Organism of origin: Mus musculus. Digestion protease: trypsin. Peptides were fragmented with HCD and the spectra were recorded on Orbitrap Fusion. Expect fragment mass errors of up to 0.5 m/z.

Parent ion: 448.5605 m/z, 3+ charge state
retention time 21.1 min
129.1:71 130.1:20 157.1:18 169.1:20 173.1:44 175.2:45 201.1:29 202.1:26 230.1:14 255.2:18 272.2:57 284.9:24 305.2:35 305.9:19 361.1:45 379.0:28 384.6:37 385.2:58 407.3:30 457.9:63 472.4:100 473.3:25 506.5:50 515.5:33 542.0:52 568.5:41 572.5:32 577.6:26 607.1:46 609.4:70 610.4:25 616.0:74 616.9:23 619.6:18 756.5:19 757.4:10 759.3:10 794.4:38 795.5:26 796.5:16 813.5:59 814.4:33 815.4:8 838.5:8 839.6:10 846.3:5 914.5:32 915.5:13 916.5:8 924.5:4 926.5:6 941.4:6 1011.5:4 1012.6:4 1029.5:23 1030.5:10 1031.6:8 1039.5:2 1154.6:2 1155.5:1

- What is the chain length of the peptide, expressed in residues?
  It contains 12 residues.

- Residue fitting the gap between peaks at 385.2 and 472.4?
  Here the gap is 87.2, a match for serine (S) with its residue mass of 87.0.

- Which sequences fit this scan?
  LSNDTGFHSLPR (0.99)

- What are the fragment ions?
  157.1 is y1-H2O; 173.1 is a2; 175.2 is y1; 201.1 is b2; 255.2 is y2-NH3; 272.2 is y2; 379.0 is y6++; 385.2 is y3; 407.3 is y7++; 457.9 is y8++; 472.4 is y4; 473.3 is y4 13C; 515.5 is y9++; 572.5 is y10++; 609.4 is y5; 610.4 is y5 13C; 616.0 is y11++; 756.5 is y6; 757.4 is y6 13C; 813.5 is y7; 814.4 is y7 13C; 914.5 is y8; 915.5 is y8 13C; 941.4 is b9-H2O; 1011.5 is y9-H2O; 1029.5 is y9; 1030.5 is y9 13C

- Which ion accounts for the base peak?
  m/z 472.4 represents y4, namely the last 4 residues (SLPR), charge 1+.

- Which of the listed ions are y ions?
  y1, y2, y3, y4, y5, y6, y7, y8, y9, y10 and y11.